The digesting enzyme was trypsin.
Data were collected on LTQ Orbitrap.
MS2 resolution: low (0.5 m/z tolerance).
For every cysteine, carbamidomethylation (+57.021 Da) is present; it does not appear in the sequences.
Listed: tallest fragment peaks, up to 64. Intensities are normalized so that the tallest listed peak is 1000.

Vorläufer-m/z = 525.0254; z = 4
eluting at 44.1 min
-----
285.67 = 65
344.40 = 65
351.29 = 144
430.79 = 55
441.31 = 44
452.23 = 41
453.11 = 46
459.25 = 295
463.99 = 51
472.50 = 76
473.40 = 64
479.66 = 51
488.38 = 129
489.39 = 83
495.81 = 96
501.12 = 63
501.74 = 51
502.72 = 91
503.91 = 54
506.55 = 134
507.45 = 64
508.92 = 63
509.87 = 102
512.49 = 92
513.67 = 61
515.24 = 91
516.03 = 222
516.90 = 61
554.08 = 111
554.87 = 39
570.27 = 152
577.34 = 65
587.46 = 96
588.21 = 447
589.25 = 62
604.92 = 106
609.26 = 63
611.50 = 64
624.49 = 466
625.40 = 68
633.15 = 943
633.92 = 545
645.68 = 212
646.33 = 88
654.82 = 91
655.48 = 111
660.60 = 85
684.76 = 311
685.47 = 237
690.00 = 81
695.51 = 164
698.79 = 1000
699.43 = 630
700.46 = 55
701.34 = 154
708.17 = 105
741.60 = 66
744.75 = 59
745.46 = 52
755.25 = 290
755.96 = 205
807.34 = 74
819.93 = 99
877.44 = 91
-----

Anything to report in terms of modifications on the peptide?
Yep: a heavy SILAC label on R1, a heavy SILAC label on K17 and a heavy SILAC label on K18.

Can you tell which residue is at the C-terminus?
Lysine (K).

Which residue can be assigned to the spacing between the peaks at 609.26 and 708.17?
The observed gap, 98.91, agrees with the residue mass of valine (V), 99.07.

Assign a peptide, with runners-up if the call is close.
1. R(+6)GQTCVVHYTGMLEDGK(+6)K(+6)	near certain

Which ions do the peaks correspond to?
y4 at 459.25; y5 at 588.21; y6 at 701.34; y6 2+ at 351.29; y9 2+ at 495.81; y10 2+ at 577.34; y12 2+ at 695.51; y13 2+ at 744.75; b5 at 609.26; b6 at 708.17; b7 at 807.34; b9 2+ at 554.08; b10 2+ at 604.92; b11 2+ at 633.15; b12 2+ at 698.79; b13 2+ at 755.25; b14 2+ at 819.93; b15 2+ at 877.44; y5-H2O at 570.27; b11-H2O 2+ at 624.49; y11 2+ or y17 3+ at 645.68; y5 isotope at 589.25